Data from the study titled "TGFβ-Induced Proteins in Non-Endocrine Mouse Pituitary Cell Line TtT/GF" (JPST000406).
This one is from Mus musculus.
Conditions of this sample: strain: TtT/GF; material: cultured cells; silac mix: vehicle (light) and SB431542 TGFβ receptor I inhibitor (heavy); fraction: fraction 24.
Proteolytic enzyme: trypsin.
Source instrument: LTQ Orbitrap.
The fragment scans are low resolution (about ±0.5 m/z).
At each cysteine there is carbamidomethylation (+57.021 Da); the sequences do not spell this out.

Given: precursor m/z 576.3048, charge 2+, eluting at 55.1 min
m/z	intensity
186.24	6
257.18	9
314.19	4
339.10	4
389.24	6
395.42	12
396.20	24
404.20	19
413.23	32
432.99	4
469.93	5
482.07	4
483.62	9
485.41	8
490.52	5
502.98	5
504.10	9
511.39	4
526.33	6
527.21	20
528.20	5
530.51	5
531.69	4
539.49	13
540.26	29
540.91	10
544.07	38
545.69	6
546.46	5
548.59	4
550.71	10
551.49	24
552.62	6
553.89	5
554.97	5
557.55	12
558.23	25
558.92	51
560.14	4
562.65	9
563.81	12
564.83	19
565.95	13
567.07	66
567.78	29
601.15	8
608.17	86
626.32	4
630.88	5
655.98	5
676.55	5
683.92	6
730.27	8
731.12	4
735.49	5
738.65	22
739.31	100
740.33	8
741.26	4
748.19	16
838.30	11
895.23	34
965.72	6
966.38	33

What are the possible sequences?
GQAGVMGFPGPK(+6.02) [high, 99%]

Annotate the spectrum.
y4 = 404.20; y6 = 608.17; y7 = 739.31; y8 = 838.30; y9 = 895.23; y10 = 966.38; y10++ = 483.62; b3 = 257.18; b5 = 413.23; b6 = 544.07; b7 = 601.15; b8 = 748.19; b5-NH3 = 396.20; b8-H2O = 730.27; precursor-H2O++ = 567.07; y7 iso1 = 740.33

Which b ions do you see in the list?
b3, b5, b6, b7 and b8.

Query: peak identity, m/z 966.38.
The peak at m/z 966.38 belongs to y10, i.e. the last 10 residues (AGVMGFPGPK), charge 1+.

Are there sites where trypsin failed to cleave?
Count: 0.